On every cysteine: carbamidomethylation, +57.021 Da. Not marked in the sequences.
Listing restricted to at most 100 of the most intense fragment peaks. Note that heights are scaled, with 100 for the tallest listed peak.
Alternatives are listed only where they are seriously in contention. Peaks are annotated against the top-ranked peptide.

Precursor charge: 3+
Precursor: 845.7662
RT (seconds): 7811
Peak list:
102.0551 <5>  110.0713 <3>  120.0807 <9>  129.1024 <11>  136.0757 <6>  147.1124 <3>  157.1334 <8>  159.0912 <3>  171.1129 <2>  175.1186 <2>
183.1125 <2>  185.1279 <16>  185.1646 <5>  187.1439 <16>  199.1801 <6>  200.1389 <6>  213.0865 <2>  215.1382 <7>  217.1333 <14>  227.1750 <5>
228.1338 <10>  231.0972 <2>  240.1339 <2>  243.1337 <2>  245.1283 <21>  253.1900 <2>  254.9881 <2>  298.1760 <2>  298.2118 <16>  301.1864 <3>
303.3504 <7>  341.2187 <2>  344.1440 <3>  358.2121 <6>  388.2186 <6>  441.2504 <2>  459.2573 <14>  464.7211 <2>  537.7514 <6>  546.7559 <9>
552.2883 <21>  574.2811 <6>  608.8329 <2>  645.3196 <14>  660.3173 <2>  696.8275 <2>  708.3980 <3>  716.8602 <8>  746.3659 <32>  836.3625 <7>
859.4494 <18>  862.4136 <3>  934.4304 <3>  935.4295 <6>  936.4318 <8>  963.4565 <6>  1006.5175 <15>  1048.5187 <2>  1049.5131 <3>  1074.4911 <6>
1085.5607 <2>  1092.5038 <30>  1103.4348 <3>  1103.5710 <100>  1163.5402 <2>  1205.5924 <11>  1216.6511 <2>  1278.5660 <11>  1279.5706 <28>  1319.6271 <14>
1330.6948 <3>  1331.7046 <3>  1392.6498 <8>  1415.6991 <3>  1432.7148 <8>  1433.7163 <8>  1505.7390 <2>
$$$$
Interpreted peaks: [(102.06, "immonium E"), (120.08, "immonium F"), (129.10, "y(1)-H2O"), (147.11, "y(1)"), (187.14, "int IT-CO"), (200.14, "int IN-CO"), (213.09, "int TE-H2O"), (215.14, "int IT"), (217.13, "int PF-CO"), (228.13, "int IN"), (231.10, "int TE"), (240.13, "b(2)-H2O"), (243.13, "int EL"), (245.13, "int PF"), (301.19, "y(3)"), (341.22, "int INL"), (358.21, "int LPF"), (388.22, "y(4)"), (459.26, "y(5)"), (537.75, "b(10)-H2O^2+"), (546.76, "b(10)^2+"), (552.29, "y(11)^2+"), (574.28, "y(6)"), (608.83, "y(12)^2+"), (645.32, "y(7)"), (660.32, "b(12)^2+"), (716.86, "b(13)^2+"), (746.37, "y(8)"), (859.45, "y(9)"), (862.41, "b(8)"), (963.46, "b(9)"), (1006.52, "y(10)"), (1074.49, "b(10)-H2O"), (1085.56, "y(11)-H2O"), (1092.50, "b(10)"), (1103.57, "y(11)"), (1205.59, "b(11)"), (1216.65, "y(12)"), (1319.63, "b(12)"), (1330.69, "y(13)"), (1331.70, "y(13) 13C"), (1415.70, "b(13)-NH3"), (1432.71, "b(13)"), (1433.72, "b(13) 13C")]
Interpretation: KELSSSTETEINLPFITADASGPK - near certain, 99%
Bonds covered: 15 of 23; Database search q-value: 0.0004; Stretches of unproven order: K1-E8, G22-P23

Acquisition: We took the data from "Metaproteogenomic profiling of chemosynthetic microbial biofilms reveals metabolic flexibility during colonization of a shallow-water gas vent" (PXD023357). Experimental condition: organism: microbial mat metagenome (Epsilon- and Gammaproteobacteria); material: filamentous microbial biofilm; setting: shallow-water marine gas vent, about 3 m depth; extract: total protein, Laemmli buffer and urea, in-gel trypsin digest; method: label-free nanoLC-MS/MS, C18, Q Exactive HF, data-dependent acquisition. Proteolysis was carried out with trypsin.